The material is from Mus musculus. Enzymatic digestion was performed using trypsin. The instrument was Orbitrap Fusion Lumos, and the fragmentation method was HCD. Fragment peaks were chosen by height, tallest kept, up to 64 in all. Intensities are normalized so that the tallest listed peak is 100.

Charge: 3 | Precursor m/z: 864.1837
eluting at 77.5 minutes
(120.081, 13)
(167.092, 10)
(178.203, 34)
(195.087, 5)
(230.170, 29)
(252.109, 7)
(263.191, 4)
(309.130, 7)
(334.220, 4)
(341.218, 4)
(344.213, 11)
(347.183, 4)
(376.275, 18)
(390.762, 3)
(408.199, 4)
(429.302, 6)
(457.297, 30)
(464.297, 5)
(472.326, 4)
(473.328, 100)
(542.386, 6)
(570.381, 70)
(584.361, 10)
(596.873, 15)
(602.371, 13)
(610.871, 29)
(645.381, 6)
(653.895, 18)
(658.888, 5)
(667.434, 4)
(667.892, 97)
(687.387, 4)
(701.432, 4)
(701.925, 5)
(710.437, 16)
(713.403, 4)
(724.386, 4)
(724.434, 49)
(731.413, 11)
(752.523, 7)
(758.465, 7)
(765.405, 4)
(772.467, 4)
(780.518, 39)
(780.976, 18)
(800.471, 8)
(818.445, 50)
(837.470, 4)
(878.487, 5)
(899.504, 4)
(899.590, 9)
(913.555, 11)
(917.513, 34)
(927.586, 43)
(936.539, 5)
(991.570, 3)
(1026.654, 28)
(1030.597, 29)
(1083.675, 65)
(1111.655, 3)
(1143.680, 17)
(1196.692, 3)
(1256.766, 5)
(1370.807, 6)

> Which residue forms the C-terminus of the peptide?
Lysine, i.e. K.

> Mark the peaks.
376.275 y1 +K[TMT6plex], 473.328 y2 +P, 602.371 y3 +E, 731.413 y4 +E, 818.445 y5 +S, 917.513 y6 +V, 1030.597 y7 +L, 1143.680 y8 +L, 1256.766 y9 +L, 1370.807 y10 +N, 344.213 b1 +[TMT6plex]-N, 457.297 b2 +L, 570.381 b3 +L, 667.434 b4 +P, 780.518 b5 +L, 927.586 b6 +F, 1026.654 b7 +V, 1083.675 b8 +G, 610.871 b9 2+ +H, 667.892 b10 2+ +N, 724.434 b11 2+ +L, 780.976 b12 2+ +L, 584.361 y3-H2O, 713.403 y4-H2O, 899.504 y6-H2O, 658.888 b10-H2O 2+, 772.467 b12-NH3 2+, 429.302 a2, 542.386 a3, 752.523 a5, 899.590 a6, 167.092 int GH-CO, 195.087 int GH, 252.109 int HN, 309.130 int GHN, 341.218 int NLL, 408.199 int VGHN, 120.081 immonium F, 230.170 intact tag

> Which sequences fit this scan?
[TMT6plex]-NLLPLFVGHNLLLVSEEPK[TMT6plex]
P(correct): 0.99

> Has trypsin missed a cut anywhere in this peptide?
No missed sites.

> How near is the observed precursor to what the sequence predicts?
Computed m/z 864.1839, giving -0.3 ppm error.

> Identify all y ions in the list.
y1, y2, y3, y4, y5, y6, y7, y8, y9 and y10.

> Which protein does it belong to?
Large ribosomal subunit protein uL10m (Mrpl10, Q3TBW2), residues 142 to 160.